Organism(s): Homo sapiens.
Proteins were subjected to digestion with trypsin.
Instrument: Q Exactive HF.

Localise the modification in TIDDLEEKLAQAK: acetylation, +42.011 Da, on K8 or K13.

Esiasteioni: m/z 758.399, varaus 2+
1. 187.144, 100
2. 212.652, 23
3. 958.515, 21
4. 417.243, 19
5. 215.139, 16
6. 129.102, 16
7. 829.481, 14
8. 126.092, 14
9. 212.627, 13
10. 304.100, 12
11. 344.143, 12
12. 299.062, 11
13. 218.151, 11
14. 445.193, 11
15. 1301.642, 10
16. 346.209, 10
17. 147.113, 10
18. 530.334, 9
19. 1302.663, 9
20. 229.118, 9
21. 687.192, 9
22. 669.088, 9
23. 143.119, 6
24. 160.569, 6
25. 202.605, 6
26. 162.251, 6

Ion evidence (y2 at 218.151, y3 at 346.209 and y4 at 417.243) fits K8, not K13. The modification sits at K8, so the peptide is TIDDLEEK[Acetyl]LAQAK.

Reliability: 99%
Identified fragments: 126.092 -> imm. K(ac)-NH3, 129.102 -> y1-H2O, 143.119 -> imm. K(ac), 147.113 -> y1, 187.144 -> a2, 215.139 -> b2, 218.151 -> y2, 229.118 -> int. ID, 344.143 -> int. IDD, 346.209 -> y3, 417.243 -> y4, 445.193 -> b4, 530.334 -> y5, 829.481 -> y7, 958.515 -> y8, 1301.642 -> y11